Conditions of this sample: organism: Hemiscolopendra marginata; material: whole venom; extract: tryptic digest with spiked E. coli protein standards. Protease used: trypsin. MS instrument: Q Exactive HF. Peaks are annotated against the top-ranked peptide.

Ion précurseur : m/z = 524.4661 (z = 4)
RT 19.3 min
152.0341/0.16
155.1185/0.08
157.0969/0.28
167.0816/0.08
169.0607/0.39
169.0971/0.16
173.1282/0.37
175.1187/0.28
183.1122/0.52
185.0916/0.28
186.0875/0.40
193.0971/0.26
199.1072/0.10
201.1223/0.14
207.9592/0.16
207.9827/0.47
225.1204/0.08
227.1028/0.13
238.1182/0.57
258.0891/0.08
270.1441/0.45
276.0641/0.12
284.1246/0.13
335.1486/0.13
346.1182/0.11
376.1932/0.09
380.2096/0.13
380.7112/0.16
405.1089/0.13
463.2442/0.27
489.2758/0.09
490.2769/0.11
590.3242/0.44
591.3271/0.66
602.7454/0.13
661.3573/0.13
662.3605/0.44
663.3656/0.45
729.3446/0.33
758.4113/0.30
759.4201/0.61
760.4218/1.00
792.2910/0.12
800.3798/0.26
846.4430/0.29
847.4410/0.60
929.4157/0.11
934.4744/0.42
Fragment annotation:
y1	175.1187
y2	335.1486
y3	463.2442
y5	729.3446
y6	800.3798
y7	929.4157
y9++	602.7454
b2	186.0875
b3	346.1182
b7	792.2910
b2-NH3	169.0607
ID: GQC(cam)PEGYVC(cam)DEAHEKC(cam)R
Match probability: 0.99
Close rivals: none
Modifications: carbamidomethylation on C3, carbamidomethylation on C9 and carbamidomethylation on C16; Chemical formula: C83H127N27O31S3; Precursor error: -0.0 ppm; Backbone bonds with an ion: 10 of 16; Precursor neutral mass: 2093.835 Da
Probable second peptide in the scan: LSSPATLNSR, 2+, precursor 523.29. Ions: b2 201.1223, y3 376.1932, y4 489.2758, y5 590.3242, y6 661.3573, y7 758.4113